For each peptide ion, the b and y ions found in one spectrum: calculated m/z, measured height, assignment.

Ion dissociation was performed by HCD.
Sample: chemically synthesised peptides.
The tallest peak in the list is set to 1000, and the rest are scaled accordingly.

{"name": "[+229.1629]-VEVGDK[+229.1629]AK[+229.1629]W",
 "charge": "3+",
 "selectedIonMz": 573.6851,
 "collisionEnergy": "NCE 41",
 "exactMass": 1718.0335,
 "peakList": [[205.097,70,"y1"],[329.239,600,"b1"],[458.281,1000,"b2"],[495.829,790,"y4++"],[543.832,120,"b6++"],[553.342,70,"y5++"],[557.350,390,"b3"],[562.355,410,"y2"],[579.350,130,"b7++"],[581.853,180,"y6++"],[614.371,130,"b4"],[631.387,330,"y7++"],[633.392,350,"y3"],[695.908,360,"y8++"],[729.398,980,"b5"],[1086.656,40,"b6"],[1162.698,100,"y6"]]}

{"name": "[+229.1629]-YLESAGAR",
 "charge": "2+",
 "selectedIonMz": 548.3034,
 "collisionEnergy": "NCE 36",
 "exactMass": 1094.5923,
 "peakList": [[175.119,1000,"y1"],[246.156,40,"y2"],[303.178,90,"y3"],[374.215,110,"y4"],[393.234,550,"b1"],[461.247,720,"y5"],[506.318,330,"b2"],[590.289,270,"y6"],[635.360,620,"b3"],[703.373,630,"y7"],[722.392,610,"b4"],[793.429,350,"b5"],[850.451,990,"b6"],[921.488,450,"b7"]]}

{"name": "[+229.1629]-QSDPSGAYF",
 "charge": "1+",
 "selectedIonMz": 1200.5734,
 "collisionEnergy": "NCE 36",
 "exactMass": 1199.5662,
 "peakList": [[329.150,20,"y2"],[358.229,240,"b1"],[445.261,140,"b2"],[560.288,1000,"b3"],[641.293,20,"y6"],[657.341,20,"b4"],[744.373,60,"b5"],[801.394,120,"b6"],[872.431,80,"b7"],[1035.495,20,"b8"]]}

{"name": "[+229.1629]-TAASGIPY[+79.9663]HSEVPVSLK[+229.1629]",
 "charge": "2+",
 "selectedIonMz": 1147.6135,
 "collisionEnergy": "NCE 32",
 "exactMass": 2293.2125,
 "peakList": [[331.218,100,"b1"],[376.276,340,"y1"],[402.255,140,"b2"],[473.292,160,"b3"],[489.360,110,"y2"],[560.324,140,"b4"],[576.392,270,"y3"],[617.346,440,"b5"],[675.460,20,"y4"],[730.430,1000,"b6"],[761.861,70,"b12++"],[772.513,850,"y5"],[782.902,70,"y11++"],[810.387,20,"b13++"],[827.482,10,"b7"],[859.921,20,"b14++"],[871.581,120,"y6"],[911.471,20,"y14++"],[946.990,20,"y15++"],[1000.624,50,"y7"],[1070.512,60,"b8"],[1087.656,120,"y8"],[1207.571,50,"b9"],[1224.715,60,"y9"],[1423.646,40,"b11"],[1522.714,110,"b12"],[1564.797,280,"y11"],[1718.835,20,"b14"],[1734.903,20,"y13"],[1821.935,20,"y14"]]}

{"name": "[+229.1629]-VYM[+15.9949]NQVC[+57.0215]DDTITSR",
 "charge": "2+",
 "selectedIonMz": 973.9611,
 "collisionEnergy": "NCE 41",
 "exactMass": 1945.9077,
 "peakList": [[175.119,340,"y1"],[262.151,130,"y2"],[329.239,830,"b1"],[363.199,130,"y3"],[476.283,120,"y4"],[492.302,470,"b2"],[577.330,1000,"y5"],[639.337,40,"b3"],[692.357,600,"y6"],[807.384,120,"y7"],[881.439,50,"b5"],[967.415,180,"y8"],[980.507,90,"b6"],[1066.483,110,"y9"],[1194.542,80,"y10"],[1308.585,160,"y11"]]}

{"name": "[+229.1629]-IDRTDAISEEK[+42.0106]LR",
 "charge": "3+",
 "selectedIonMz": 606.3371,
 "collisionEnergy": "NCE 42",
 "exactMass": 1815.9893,
 "peakList": [[175.119,490,"y1"],[288.203,80,"y2"],[307.695,110,"b3++"],[343.254,100,"b1"],[358.219,40,"b4++"],[415.732,1000,"b5++"],[451.251,110,"b6++"],[507.793,50,"b7++"],[551.309,60,"b8++"],[587.351,190,"y4"],[615.830,150,"b9++"],[680.365,250,"y11++"],[716.394,110,"y5"],[737.878,10,"y12++"],[765.404,40,"b11++"],[803.426,410,"y6"],[821.946,40,"b12++"],[901.494,30,"b6"],[916.510,110,"y7"],[987.547,240,"y8"],[1014.578,10,"b7"],[1102.574,40,"y9"],[1203.622,50,"y10"],[1230.653,10,"b9"],[1359.695,20,"b10"]]}

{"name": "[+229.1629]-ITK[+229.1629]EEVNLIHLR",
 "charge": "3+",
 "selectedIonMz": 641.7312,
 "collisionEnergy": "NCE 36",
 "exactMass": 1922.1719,
 "peakList": [[175.119,864,"y1"],[288.203,91,"y2"],[343.254,318,"b1"],[401.284,45,"b3++"],[425.262,136,"y3"],[444.302,91,"b2"],[465.805,182,"b4++"],[530.326,500,"b5++"],[538.346,91,"y4"],[579.860,182,"b6++"],[636.882,818,"b7++"],[651.430,91,"y5"],[693.424,1000,"b8++"],[740.446,136,"y10++"],[749.966,773,"b9++"],[765.473,182,"y6"],[790.970,545,"y11++"],[818.495,227,"b10++"],[864.541,182,"y7"],[875.037,364,"b11++"],[993.584,136,"y8"],[1122.627,136,"y9"],[1498.925,91,"b9"]]}

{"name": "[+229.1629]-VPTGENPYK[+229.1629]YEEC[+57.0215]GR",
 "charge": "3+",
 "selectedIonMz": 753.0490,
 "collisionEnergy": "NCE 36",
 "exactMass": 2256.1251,
 "peakList": [[175.119,110,"y1"],[232.140,40,"y2"],[329.239,680,"b1"],[392.171,120,"y3"],[521.214,90,"y4"],[527.339,20,"b3"],[584.361,40,"b4"],[585.792,30,"y7++"],[650.256,40,"y5"],[667.324,10,"y8++"],[713.403,90,"b5"],[715.850,210,"y9++"],[722.914,70,"b9++"],[772.872,100,"y10++"],[804.445,20,"b10++"],[813.320,110,"y6"],[827.446,140,"b6"],[837.393,20,"y11++"],[865.904,70,"y12++"],[868.967,50,"b11++"],[916.428,80,"y13++"],[924.499,10,"b7"],[933.488,50,"b12++"],[964.954,1000,"y14++"],[1042.014,60,"b14++"],[1087.562,10,"b8"],[1170.578,60,"y7"],[1333.641,30,"y8"],[1430.694,60,"y9"],[1544.736,10,"y10"]]}

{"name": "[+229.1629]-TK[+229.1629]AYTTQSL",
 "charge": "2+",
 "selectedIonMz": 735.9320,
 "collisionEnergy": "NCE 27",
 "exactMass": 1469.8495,
 "peakList": [[132.102,10,"y1"],[219.134,40,"y2"],[331.218,30,"b1"],[347.193,40,"y3"],[448.240,20,"y4"],[461.792,100,"b4++"],[512.316,140,"b5++"],[549.288,20,"y5"],[562.839,190,"b6++"],[626.869,1000,"b7++"],[670.385,860,"b8++"],[688.476,30,"b2"],[759.513,30,"b3"],[922.576,50,"b4"],[1023.624,50,"b5"],[1124.672,50,"b6"],[1140.646,20,"y8"],[1252.730,20,"b7"]]}

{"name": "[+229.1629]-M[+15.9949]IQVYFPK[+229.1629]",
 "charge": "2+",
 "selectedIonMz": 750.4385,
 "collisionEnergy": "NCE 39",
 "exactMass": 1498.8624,
 "peakList": [[376.276,140,"y1"],[377.206,160,"b1"],[473.328,1000,"y2"],[490.290,50,"b2"],[618.348,80,"b3"],[620.397,200,"y3"],[717.417,50,"b4"],[783.460,150,"y4"],[880.480,30,"b5"],[882.529,60,"y5"],[1010.587,40,"y6"],[1027.548,20,"b6"],[1123.671,30,"y7"]]}